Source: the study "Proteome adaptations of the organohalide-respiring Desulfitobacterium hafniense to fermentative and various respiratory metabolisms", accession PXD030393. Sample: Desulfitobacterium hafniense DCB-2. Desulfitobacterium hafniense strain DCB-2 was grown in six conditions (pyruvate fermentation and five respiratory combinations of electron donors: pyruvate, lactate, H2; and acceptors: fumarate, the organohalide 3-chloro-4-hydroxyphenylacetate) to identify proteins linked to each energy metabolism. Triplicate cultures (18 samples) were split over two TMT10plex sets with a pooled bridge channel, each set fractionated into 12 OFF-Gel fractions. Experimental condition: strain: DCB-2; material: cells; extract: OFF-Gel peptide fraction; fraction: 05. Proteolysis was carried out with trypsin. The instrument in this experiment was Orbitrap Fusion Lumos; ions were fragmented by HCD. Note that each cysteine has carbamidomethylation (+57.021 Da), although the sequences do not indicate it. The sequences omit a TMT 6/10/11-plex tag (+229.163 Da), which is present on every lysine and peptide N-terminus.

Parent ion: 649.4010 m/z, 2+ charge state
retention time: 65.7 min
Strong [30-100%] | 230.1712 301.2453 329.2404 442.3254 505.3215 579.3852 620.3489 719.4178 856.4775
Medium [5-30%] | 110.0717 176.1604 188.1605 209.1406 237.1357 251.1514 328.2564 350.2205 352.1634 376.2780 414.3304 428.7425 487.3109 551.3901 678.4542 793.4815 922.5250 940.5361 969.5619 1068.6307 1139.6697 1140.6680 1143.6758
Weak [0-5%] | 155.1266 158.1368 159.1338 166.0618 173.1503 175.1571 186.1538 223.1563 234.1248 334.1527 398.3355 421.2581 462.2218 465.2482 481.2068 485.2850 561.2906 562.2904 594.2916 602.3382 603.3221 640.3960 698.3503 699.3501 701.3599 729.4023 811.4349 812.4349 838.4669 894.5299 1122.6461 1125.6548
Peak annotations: imm(H) at 110.0717, internal HV-CO at 209.1406, internal IH-CO at 223.1563, cleaved tag at 230.1712, internal HV at 237.1357, internal IH at 251.1514, a1 at 301.2453, b1 at 329.2404, internal IHV at 350.2205, internal HVD at 352.1634, y1 at 376.2780, a2 at 414.3304, y5++ at 428.7425, b2 at 442.3254, internal IHVD at 465.2482, internal HVDE at 481.2068, y6++ at 485.2850, y2-H2O at 487.3109, y2 at 505.3215, a3 at 551.3901, b3 at 579.3852, y3-H2O at 602.3382, y3-NH3 at 603.3221, y3 at 620.3489, prec-H2O++ at 640.3960, b4 at 678.4542, y4 at 719.4178, b5 at 793.4815, y5-H2O at 838.4669, y5 at 856.4775, a6 at 894.5299, b6 at 922.5250, y6 at 969.5619
Best candidate: VIHVDEK, probability 99%
Modifications: only the fixed ones
Calculated monoisotopic mass: 1296.7807 Da
Matched intensity: 81%
Species: Desulfitobacterium hafniense
Order taken from the database: none